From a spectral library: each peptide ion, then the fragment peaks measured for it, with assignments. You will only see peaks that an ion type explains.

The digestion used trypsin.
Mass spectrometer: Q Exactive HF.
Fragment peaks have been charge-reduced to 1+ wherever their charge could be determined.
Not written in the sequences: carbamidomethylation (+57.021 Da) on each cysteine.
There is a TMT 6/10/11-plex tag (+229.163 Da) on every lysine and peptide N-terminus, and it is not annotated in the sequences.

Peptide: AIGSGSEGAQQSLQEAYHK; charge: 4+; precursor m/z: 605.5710
136.076 138 imm. Y
198.087 48 internal QS-H2O
199.071 148 internal SE-H2O
200.103 55 internal AQ
216.098 63 internal QS
217.081 55 internal SE
230.170 974 tag ion
240.097 163 internal QE-H2O
242.150 78 internal LQ
258.108 109 internal QE
273.212 109 a1
301.207 445 b1
329.145 62 internal QEA
329.181 82 internal QSL
338.702 49 y3²⁺
374.221 56 y4²⁺
376.275 999 y1
386.296 81 a2
414.291 314 b2
471.312 393 b3
493.764 52 y6-H2O²⁺
513.334 919 y2
530.349 92 a4
540.334 74 b4-H2O
558.344 300 b4
597.354 67 b5-H2O
615.365 439 b5
674.401 107 a6
676.397 351 y3
684.386 371 b6-H2O
702.397 284 b6
747.434 262 y4
803.445 69 a7
813.428 129 b7-H2O
831.440 125 b7
858.466 72 y5-H2O
876.476 172 y5
888.461 337 b8
931.500 48 a9
959.497 45 b9
987.508 173 y6-NH3
1004.534 105 y6
1117.619 51 y7
1204.651 80 y8
1443.739 44 y10-NH3
Confidence: confident